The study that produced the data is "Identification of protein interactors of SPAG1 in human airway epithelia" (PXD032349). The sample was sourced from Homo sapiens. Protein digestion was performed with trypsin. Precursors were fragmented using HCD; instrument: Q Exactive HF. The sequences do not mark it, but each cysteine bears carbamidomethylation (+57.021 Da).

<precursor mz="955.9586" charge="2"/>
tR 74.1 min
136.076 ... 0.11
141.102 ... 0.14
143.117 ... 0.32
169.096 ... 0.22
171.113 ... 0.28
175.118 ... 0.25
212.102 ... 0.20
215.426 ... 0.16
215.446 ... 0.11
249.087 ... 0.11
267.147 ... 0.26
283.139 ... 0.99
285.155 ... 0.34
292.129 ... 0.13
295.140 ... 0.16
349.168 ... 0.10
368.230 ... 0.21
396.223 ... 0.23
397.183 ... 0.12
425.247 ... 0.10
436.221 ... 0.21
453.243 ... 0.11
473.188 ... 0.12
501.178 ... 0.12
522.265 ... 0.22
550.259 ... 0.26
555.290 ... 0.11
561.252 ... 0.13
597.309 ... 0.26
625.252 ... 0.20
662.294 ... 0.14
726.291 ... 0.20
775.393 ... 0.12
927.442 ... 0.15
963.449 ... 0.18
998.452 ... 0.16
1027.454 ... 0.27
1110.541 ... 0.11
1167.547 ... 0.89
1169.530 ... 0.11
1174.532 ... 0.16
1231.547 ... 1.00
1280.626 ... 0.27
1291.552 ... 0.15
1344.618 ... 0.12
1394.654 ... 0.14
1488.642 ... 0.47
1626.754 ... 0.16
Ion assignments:
349.168	y3
625.252	y5
726.291	y6
1027.454	y9
1174.532	y10
1231.547	y11
1344.618	y12
1626.754	y15
927.442	y17^2
171.113	b2
285.155	b3
453.243	b5
662.294	y6-CH4SO
1167.547	y11-CH4SO
1280.626	y12-CH4SO
267.147	b3-H2O
436.221	b5-NH3
550.259	b6-NH3
143.117	a2
425.247	a5
283.139	internal-NPA
292.129	internal-GFS
396.223	internal-INPA
397.183	internal-NPAN
Best hit: GINPANIGFSTLTM[+15.9949]ESDK (99%)
Modifications: oxidation on M14; Explained intensity: 63%; Bonds covered: 11 of 17; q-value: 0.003; Observed mass: 1909.903 Da; Order not shown by the fragments: P4-A5, S10-L12, M14-E15, S16-K18